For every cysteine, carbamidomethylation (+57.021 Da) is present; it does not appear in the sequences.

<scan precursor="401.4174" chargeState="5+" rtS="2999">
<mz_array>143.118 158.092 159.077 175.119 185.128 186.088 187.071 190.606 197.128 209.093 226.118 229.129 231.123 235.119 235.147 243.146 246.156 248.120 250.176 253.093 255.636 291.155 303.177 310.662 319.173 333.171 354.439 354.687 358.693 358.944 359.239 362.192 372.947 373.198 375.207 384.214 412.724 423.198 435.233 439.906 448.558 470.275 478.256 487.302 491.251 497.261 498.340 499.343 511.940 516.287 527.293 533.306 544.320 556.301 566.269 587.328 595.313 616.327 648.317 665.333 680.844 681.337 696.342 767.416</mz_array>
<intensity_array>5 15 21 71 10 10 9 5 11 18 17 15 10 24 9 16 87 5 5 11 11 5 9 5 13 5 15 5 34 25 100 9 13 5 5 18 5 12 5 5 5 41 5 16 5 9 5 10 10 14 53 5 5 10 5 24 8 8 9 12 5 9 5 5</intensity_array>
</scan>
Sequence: NKHDAVPHFKGEVGQLAR
Reliability: 0.99
Competing matches: none close
Modifications: none
Chemical formula: C88H139N29O25
Calculated monoisotopic mass: 2002.0497 Da
Precursor mass error: +0.5 ppm
Matched intensity: 64%
Bonds covered: 12 of 17
Source protein: phosphoenolpyruvate carboxykinase (GTP) (NEMVEDRAFT_v1g166171, A7S417)
Position in protein: 94-111
Species: Nematostella vectensis
Order not shown by the fragments: N1-K2, P7-G11
Identified fragments: 175.119: y1; 246.156: y2; 359.239: y3; 487.302: y4; 544.320: y5; 243.146: b2; 190.606: b3^2; 248.120: b4^2; 566.269: b5; 665.333: b6; 333.171: b6^2; 616.327: b11^2; 680.844: b12^2; 158.092: y1-NH3; 229.129: y2-NH3; 470.275: y4-NH3; 527.293: y5-NH3; 226.118: b2-NH3; 362.192: b3-H2O; 648.317: b6-NH3; 159.077: DA-CO internal; 185.128: LA internal; 186.088: GQ internal; 187.071: DA internal; 197.128: VP internal; 235.119: PH internal; 253.093: HD internal; 423.198: HDAV internal; 696.342: PHFKGE internal

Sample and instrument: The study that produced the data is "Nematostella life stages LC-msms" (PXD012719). The sample under study is from Nematostella vectensis. enzyme=trypsin. Instrument used: Q Exactive. Fragmentation used: HCD.